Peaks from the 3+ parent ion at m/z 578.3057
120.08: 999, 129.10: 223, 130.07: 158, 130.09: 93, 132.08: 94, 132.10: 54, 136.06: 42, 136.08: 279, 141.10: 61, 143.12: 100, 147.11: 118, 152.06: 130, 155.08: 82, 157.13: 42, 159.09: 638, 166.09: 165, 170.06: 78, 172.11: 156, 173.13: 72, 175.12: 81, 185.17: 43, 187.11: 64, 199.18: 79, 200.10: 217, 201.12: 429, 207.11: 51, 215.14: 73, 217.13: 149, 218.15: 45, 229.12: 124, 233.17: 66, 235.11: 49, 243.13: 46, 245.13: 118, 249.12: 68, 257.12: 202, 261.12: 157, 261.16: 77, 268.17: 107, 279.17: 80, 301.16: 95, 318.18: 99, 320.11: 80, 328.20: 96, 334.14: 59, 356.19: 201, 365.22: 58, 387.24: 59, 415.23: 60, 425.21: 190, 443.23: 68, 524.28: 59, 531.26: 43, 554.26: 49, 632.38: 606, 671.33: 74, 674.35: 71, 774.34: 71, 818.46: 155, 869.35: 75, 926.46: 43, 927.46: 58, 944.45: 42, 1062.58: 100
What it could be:
1. [Carbamidomethyl]-AAGVSVEPFWPGLFAK (70%)
Observed mass: 1731.895 Da
Assigned peaks: {"immonium F": 120.08, "immonium W": 159.09, "y6": 632.38, "y2-NH3": 201.12, "y1-H2O": 129.10, "b2": 200.10, "b3": 257.12, "b4": 356.19, "b5-H2O": 425.21, "a2": 172.11, "y7": 818.46, "internal-PF-CO": 217.13, "internal-VE": 229.12, "internal-PF": 245.13, "y1": 147.11, "y5++": 268.17, "y9": 1062.58, "internal-GLF": 318.18, "a4": 328.20, "y1-NH3": 130.09, "internal-PG": 155.08, "internal-LF": 261.16, "b7": 671.33, "b5": 443.23, "internal-LF-CO": 233.17, "internal-VS": 187.11, "a5": 415.23, "b6-H2O": 524.28, "y3": 365.22, "y2": 218.15}

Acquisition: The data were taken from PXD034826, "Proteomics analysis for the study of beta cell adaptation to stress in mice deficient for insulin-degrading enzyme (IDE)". The sample material stems from Mus musculus. Sample details: strain: NOD; material: pancreatic islets. Protein digestion was performed with trypsin. MS used: timsTOF. The software merged each recognised isotope cluster into one peak at charge 1.